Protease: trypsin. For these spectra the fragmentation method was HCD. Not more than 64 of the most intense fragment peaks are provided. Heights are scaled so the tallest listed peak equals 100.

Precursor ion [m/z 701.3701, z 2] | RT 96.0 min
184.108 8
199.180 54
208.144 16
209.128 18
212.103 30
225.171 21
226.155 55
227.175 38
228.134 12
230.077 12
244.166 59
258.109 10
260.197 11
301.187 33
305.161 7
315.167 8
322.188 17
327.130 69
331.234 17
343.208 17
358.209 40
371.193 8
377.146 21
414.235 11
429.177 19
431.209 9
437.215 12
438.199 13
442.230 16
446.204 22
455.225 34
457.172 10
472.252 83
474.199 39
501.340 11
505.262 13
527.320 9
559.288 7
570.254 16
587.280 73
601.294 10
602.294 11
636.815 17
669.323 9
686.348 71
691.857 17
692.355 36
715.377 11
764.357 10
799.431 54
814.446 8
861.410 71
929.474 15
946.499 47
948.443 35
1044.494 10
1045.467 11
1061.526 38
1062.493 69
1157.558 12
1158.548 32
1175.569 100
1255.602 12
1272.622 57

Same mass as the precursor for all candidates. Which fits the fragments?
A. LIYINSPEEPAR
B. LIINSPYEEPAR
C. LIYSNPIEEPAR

B, sequence LIINSPYEEPAR. Matching the b and y ions to the spectrum gives 5 for A, 10 for B and 5 for C.

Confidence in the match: 0.99
Fragment assignments:
- 199.18: a2
- 227.18: b2
- 315.17: internal-INS
- 343.21: y3
- 431.21: y7 2+
- 455.23: y4-NH3
- 472.25: y4
- 601.29: y5
- 764.36: y6
- 861.41: y7
- 948.44: y8
- 1045.47: y9-NH3
- 1062.49: y9
- 1157.56: y10-H2O
- 1158.55: y10-NH3
- 1175.57: y10